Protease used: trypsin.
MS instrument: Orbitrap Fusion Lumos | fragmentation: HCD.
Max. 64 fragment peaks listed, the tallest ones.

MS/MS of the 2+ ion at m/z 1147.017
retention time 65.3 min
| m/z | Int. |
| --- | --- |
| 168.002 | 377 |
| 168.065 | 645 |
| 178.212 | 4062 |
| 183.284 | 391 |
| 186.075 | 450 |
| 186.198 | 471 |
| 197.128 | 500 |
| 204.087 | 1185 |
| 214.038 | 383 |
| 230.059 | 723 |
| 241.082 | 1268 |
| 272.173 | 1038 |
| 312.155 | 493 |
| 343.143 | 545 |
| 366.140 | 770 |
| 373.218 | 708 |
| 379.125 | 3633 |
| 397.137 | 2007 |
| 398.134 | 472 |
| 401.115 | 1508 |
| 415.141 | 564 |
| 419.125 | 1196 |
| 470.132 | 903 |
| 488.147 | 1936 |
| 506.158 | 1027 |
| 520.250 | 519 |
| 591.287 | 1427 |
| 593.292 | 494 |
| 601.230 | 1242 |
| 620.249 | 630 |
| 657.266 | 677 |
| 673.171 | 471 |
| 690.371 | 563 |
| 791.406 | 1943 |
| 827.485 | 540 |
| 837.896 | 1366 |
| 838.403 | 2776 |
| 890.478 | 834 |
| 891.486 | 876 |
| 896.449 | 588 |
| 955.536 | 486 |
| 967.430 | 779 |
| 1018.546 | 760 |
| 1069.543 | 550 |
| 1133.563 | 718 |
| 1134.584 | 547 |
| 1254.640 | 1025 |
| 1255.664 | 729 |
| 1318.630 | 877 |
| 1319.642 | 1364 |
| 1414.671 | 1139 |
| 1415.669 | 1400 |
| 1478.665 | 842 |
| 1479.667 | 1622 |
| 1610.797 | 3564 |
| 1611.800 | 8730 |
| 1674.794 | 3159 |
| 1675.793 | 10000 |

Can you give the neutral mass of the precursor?
(m/z − 1.00728) × 2 = 2292.019 Da.

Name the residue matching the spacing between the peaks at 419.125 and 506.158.
Spacing 87.033 -> serine (S), residue mass 87.032.

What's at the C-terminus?
The residue is arginine (R).

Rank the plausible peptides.
EEC(cam)SIPVC(cam)GQDQVTVAM(ox)TPR
Probability correct: 99%

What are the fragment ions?
272.173 [y2], 373.218 [y3], 520.250 [y4], 591.287 [y5], 690.371 [y6], 791.406 [y7], 890.478 [y8], 1018.546 [y9], 1133.563 [y10], 1318.630 [y12], 1478.665 [y13], 1674.794 [y15], 837.896 [y15++], 419.125 [b3], 506.158 [b4], 1254.640 [y12-CH4SO], 1414.671 [y13-CH4SO], 1610.797 [y15-CH4SO], 241.082 [b2-H2O], 401.115 [b3-H2O], 488.147 [b4-H2O], 601.230 [b5-H2O], 657.266 [internal PVC(cam)GQD], 891.486 [y8 iso1], 1319.642 [y12 iso1], 1415.669 [y13-CH4SO iso1]

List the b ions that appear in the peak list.
b3 and b4.

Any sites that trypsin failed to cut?
Zero missed sites.